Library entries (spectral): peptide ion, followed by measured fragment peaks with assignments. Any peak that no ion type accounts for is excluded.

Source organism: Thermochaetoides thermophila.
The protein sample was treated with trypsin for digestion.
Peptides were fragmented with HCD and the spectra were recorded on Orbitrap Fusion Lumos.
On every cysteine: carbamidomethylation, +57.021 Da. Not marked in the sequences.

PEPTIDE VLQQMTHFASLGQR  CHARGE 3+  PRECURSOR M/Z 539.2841
pic 185.165 / 69 a2, pic 201.123 / 4 internal-SL, pic 211.119 / 2 internal-TH-28, pic 213.160 / 19 b2, pic 239.114 / 9 internal-TH
pic 242.150 / 10 internal-LQ, pic 257.124 / 7 internal-QQ, pic 285.135 / 2 internal-HF, pic 341.218 / 4 b3, pic 360.199 / 16 y3
pic 370.155 / 4 internal-MTH, pic 370.209 / 3 internal-LQQ, pic 458.243 / 17 y8^2, pic 473.284 / 8 y4, pic 508.767 / 11 y9^2
pic 560.315 / 25 y5, pic 565.281 / 2 y10-18^2, pic 574.287 / 14 y10^2, pic 629.312 / 18 y11-18^2, pic 629.807 / 33 y11-17^2
pic 631.352 / 36 y6, pic 638.317 / 18 y11^2, pic 684.336 / 3 b6-17, pic 693.341 / 50 y12-18^2, pic 693.836 / 100 y12-17^2
pic 702.346 / 30 y12^2, pic 750.380 / 3 y13-17^2, pic 758.888 / 35 y13^2, pic 778.420 / 43 y7, pic 915.479 / 24 y8
pic 1016.526 / 23 y9, pic 1147.567 / 17 y10, pic 1275.624 / 5 y11
How sure: almost certain

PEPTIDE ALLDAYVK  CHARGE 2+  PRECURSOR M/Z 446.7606
pic 185.128 / 4 b2, pic 246.181 / 2 y2, pic 300.156 / 3 internal-LDA, pic 350.135 / 2 internal-DAY, pic 480.281 / 2 y4
pic 578.277 / 1 y5-17, pic 595.302 / 100 y5, pic 708.386 / 76 y6
How sure: highly likely

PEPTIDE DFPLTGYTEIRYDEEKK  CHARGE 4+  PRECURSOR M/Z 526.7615
pic 183.149 / 40 internal-PL-28, pic 211.144 / 18 internal-PL, pic 235.108 / 100 a2, pic 263.103 / 11 b2, pic 275.208 / 11 y2
pic 312.192 / 5 internal-PLT, pic 369.213 / 7 internal-PLTG, pic 404.250 / 4 y3, pic 437.558 / 4 y10^3, pic 461.237 / 4 y15^4
pic 461.488 / 4 y15^4+i, pic 532.276 / 6 y8-17^2, pic 533.291 / 5 y4, pic 540.787 / 17 y8^2, pic 605.309 / 15 y9^2
pic 614.647 / 17 y15^3, pic 646.826 / 3 y10-18^2, pic 655.832 / 25 y10^2, pic 737.363 / 10 y11^2, pic 756.868 / 3 y12-18^2
pic 757.372 / 4 y12-18^2+i, pic 765.874 / 23 y12^2, pic 807.391 / 8 y13-18^2, pic 816.398 / 56 y13^2, pic 863.932 / 3 y14-18^2
pic 864.436 / 4 y14-18^2+i, pic 872.940 / 18 y14^2
How sure: almost certain

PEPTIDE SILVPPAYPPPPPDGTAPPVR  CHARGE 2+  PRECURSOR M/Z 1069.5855
pic 195.112 / 8 internal-PP, pic 201.123 / 24 b2, pic 266.149 / 17 internal-PPA, pic 314.207 / 35 b3, pic 332.162 / 5 internal-PAY
pic 413.277 / 4 b4, pic 429.212 / 45 internal-PPAY, pic 468.289 / 7 y4, pic 503.771 / 7 y10^2, pic 526.268 / 7 internal-PPAYP
pic 552.295 / 20 y11^2, pic 600.822 / 10 y12^2, pic 649.347 / 31 y13^2, pic 697.398 / 39 y7, pic 841.480 / 8 b8
pic 863.450 / 71 y17^2, pic 863.952 / 100 y17^2+i, pic 1006.533 / 5 y10, pic 1103.583 / 20 y11, pic 1200.637 / 27 y12
pic 1297.688 / 98 y13, pic 1460.751 / 5 y14, pic 1461.749 / 7 y14+i, pic 1628.844 / 9 y16, pic 1725.898 / 24 y17
pic 1726.900 / 36 y17+i
How sure: almost certain